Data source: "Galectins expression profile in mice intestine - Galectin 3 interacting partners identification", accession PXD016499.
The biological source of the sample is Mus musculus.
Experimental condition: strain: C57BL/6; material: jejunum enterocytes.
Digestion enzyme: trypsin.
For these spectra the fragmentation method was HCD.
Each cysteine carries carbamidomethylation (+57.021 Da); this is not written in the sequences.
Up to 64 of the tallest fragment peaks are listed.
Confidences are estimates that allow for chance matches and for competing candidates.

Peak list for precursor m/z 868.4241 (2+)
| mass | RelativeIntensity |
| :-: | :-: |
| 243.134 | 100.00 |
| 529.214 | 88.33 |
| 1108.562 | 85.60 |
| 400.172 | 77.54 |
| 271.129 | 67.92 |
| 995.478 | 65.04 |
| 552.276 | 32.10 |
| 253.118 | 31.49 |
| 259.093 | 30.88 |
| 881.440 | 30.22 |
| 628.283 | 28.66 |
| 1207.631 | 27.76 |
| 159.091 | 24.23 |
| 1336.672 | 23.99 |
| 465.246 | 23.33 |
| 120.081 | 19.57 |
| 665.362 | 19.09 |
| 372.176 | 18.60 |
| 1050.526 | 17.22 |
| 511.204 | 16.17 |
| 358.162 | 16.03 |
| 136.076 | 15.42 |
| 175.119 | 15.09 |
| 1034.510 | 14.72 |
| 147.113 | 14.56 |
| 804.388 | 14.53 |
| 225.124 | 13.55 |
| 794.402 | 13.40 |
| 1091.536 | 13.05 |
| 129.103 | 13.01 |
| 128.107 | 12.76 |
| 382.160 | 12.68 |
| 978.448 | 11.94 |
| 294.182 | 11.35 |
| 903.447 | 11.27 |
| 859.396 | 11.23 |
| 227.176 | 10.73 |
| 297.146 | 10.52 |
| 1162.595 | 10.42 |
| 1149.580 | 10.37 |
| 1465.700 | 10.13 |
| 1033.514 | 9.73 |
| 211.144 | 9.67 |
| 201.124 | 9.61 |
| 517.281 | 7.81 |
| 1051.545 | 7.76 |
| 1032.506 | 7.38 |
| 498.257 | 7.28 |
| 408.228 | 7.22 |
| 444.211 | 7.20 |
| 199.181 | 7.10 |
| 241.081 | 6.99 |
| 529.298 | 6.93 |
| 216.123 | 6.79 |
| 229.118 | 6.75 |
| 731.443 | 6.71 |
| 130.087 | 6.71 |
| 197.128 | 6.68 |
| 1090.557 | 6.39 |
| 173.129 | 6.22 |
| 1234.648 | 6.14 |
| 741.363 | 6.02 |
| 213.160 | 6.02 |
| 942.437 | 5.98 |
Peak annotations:
120.081 immonium F
129.103 y1-18
130.087 y1-17
147.113 y1
173.129 internal-LS-28
201.124 internal-LS
213.160 internal-VL
229.118 internal-EV
241.081 internal-EE-18
243.134 a2
253.118 b2-18
259.093 internal-EE
271.129 b2
294.182 y2
358.162 internal-EEV
372.176 a3
382.160 b3-18
400.172 b3
408.228 y3
444.211 internal-LNSE
465.246 y4
511.204 b4-18
529.214 b4
552.276 y5
628.283 b5
665.362 y6
741.363 b6
794.402 y7
881.440 y8
942.437 b8
978.448 y9-17
995.478 y9
1090.557 y10-18
1091.536 y10-17
1108.562 y10
1207.631 y11
1336.672 y12
What it could be:
* [Acetyl]-DLEEVLNSELSGNFK (prob. 65%)
* other (prob. 35%)
Observed mass: 1734.834 Da